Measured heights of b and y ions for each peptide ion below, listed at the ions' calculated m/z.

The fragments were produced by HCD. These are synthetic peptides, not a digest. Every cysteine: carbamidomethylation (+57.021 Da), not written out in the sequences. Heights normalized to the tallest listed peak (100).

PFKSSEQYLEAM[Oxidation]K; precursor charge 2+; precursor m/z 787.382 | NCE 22
Masse 147.113, Int. 5 <y1>
Masse 245.128, Int. 31 <b2>
Masse 294.148, Int. 11 <y2>
Masse 365.185, Int. 33 <y3>
Masse 373.223, Int. 35 <b3>
Masse 460.255, Int. 20 <b4>
Masse 494.228, Int. 25 <y4>
Masse 547.287, Int. 7 <b5>
Masse 607.312, Int. 15 <y5>
Masse 665.321, Int. 100 <y11^2+>
Masse 676.330, Int. 18 <b6>
Masse 714.329, Int. 15 <b12^2+>
Masse 738.856, Int. 31 <y12^2+>
Masse 770.375, Int. 17 <y6>
Masse 804.389, Int. 17 <b7>
Masse 898.434, Int. 16 <y7>
Masse 967.452, Int. 10 <b8>
Masse 1027.476, Int. 10 <y8>
Masse 1080.536, Int. 19 <b9>
Masse 1114.509, Int. 24 <y9>
Masse 1201.541, Int. 66 <y10>
Masse 1209.579, Int. 26 <b10>
Masse 1280.616, Int. 10 <b11>
Masse 1329.635, Int. 19 <y11>
Masse 1427.651, Int. 7 <b12>

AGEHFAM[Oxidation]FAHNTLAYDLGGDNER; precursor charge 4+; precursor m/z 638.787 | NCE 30
Masse 175.119, Int. 6 <y1>
Masse 295.630, Int. 2 <y5^2+>
Masse 324.141, Int. 2 <y6^2+>
Masse 380.683, Int. 7 <y7^2+>
Masse 418.204, Int. 14 <y3>
Masse 533.231, Int. 6 <y4>
Masse 542.236, Int. 2 <b5>
Masse 590.253, Int. 28 <y5>
Masse 615.261, Int. 9 <b11^2+>
Masse 647.274, Int. 100 <y6>
Masse 665.785, Int. 33 <b12^2+>
Masse 722.327, Int. 23 <b13^2+>
Masse 757.846, Int. 58 <b14^2+>
Masse 760.358, Int. 14 <y7>
Masse 839.378, Int. 3 <b15^2+>
Masse 875.385, Int. 10 <y8>
Masse 896.891, Int. 54 <b16^2+>

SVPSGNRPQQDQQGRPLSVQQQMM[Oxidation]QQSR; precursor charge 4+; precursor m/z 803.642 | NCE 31
Masse 175.119, Int. 9 <y1>
Masse 187.108, Int. 31 <b2>
Masse 262.151, Int. 10 <y2>
Masse 333.155, Int. 4 <y5^2+>
Masse 390.210, Int. 12 <y3>
Masse 398.676, Int. 6 <y6^2+>
Masse 462.705, Int. 4 <y7^2+>
Masse 518.268, Int. 17 <y4>
Masse 526.734, Int. 4 <y8^2+>
Masse 615.982, Int. 8 <b17^3+>
Masse 665.304, Int. 26 <y5>
Masse 796.344, Int. 38 <y6>
Masse 895.443, Int. 6 <y15^2+>
Masse 923.469, Int. 50 <b9>
Masse 924.403, Int. 27 <y7>
Masse 947.791, Int. 14 <y24^3+>
Masse 959.473, Int. 7 <y16^2+>
Masse 976.802, Int. 31 <y25^3+>
Masse 1009.153, Int. 100 <y26^3+>
Masse 1023.502, Int. 6 <y17^2+>
Masse 1051.528, Int. 19 <b10>
Masse 1080.549, Int. 6 <b20^2+>

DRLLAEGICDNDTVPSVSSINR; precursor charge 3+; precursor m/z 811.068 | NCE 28
Masse 175.119, Int. 2 <y1>
Masse 272.135, Int. 1 <b2>
Masse 289.162, Int. 1 <y2>
Masse 385.219, Int. 2 <b3>
Masse 402.246, Int. 1 <y3>
Masse 430.235, Int. 30 <y8^2+>
Masse 479.769, Int. 1 <y9^2+>
Masse 489.278, Int. 2 <y4>
Masse 498.303, Int. 7 <b4>
Masse 569.341, Int. 7 <b5>
Masse 576.310, Int. 10 <y5>
Masse 629.298, Int. 1 <b11^2+>
Masse 675.378, Int. 6 <y6>
Masse 686.812, Int. 2 <b12^2+>
Masse 698.383, Int. 8 <b6>
Masse 737.336, Int. 8 <b13^2+>
Masse 755.405, Int. 4 <b7>
Masse 762.410, Int. 8 <y7>
Masse 782.357, Int. 1 <y14^2+>
Masse 859.463, Int. 100 <y8>
Masse 868.489, Int. 17 <b8>
Masse 958.532, Int. 6 <y9>
Masse 1028.519, Int. 4 <b9>
Masse 1059.579, Int. 4 <y10>
Masse 1143.546, Int. 5 <b10>
Masse 1174.606, Int. 2 <y11>
Masse 1257.589, Int. 2 <b11>
Masse 1372.616, Int. 4 <b12>
Masse 1473.664, Int. 4 <b13>
Masse 1572.732, Int. 9 <b14>

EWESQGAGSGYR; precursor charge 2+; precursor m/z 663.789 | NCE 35
Masse 175.119, Int. 55 <y1>
Masse 316.129, Int. 18 <b2>
Masse 395.204, Int. 8 <y3>
Masse 482.236, Int. 7 <y4>
Masse 539.257, Int. 40 <y5>
Masse 610.294, Int. 28 <y6>
Masse 667.316, Int. 100 <y7>
Masse 795.374, Int. 36 <y8>
Masse 882.406, Int. 73 <y9>
Masse 1011.449, Int. 43 <y10>

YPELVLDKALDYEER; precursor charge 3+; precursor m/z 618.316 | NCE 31
Masse 175.119, Int. 20 <y1>
Masse 261.123, Int. 33 <b2>
Masse 304.162, Int. 40 <y2>
Masse 356.151, Int. 1 <y5^2+>
Masse 390.166, Int. 26 <b3>
Masse 412.693, Int. 4 <y6^2+>
Masse 433.204, Int. 12 <y3>
Masse 479.766, Int. 1 <b8^2+>
Masse 503.250, Int. 16 <b4>
Masse 512.259, Int. 27 <y8^2+>
Masse 515.284, Int. 6 <b9^2+>
Masse 569.772, Int. 21 <y9^2+>
Masse 571.826, Int. 2 <b10^2+>
Masse 596.267, Int. 72 <y4>
Masse 602.318, Int. 11 <b5>
Masse 626.314, Int. 61 <y10^2+>
Masse 629.340, Int. 5 <b11^2+>
Masse 675.849, Int. 67 <y11^2+>
Masse 711.294, Int. 100 <y5>
Masse 715.403, Int. 8 <b6>
Masse 732.391, Int. 90 <y12^2+>
Masse 775.393, Int. 2 <b13^2+>
Masse 796.912, Int. 92 <y13^2+>
Masse 824.378, Int. 75 <y6>
Masse 830.429, Int. 9 <b7>
Masse 845.438, Int. 76 <y14^2+>
Masse 895.416, Int. 75 <y7>
Masse 958.524, Int. 6 <b8>
Masse 1023.511, Int. 21 <y8>
Masse 1029.562, Int. 5 <b9>
Masse 1138.537, Int. 27 <y9>
Masse 1251.622, Int. 19 <y10>
Masse 1257.672, Int. 1 <b11>
Masse 1350.690, Int. 5 <y11>

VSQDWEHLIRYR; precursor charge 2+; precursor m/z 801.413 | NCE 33
Masse 175.119, Int. 25 <y1>
Masse 338.182, Int. 8 <y2>
Masse 429.259, Int. 25 <y6^2+>
Masse 430.193, Int. 5 <b4>
Masse 494.283, Int. 5 <y3>
Masse 586.820, Int. 100 <y8^2+>
Masse 751.879, Int. 10 <y11^2+>
Masse 857.510, Int. 10 <y6>
Masse 882.374, Int. 5 <b7>
Masse 995.458, Int. 6 <b8>
Masse 1108.542, Int. 7 <b9>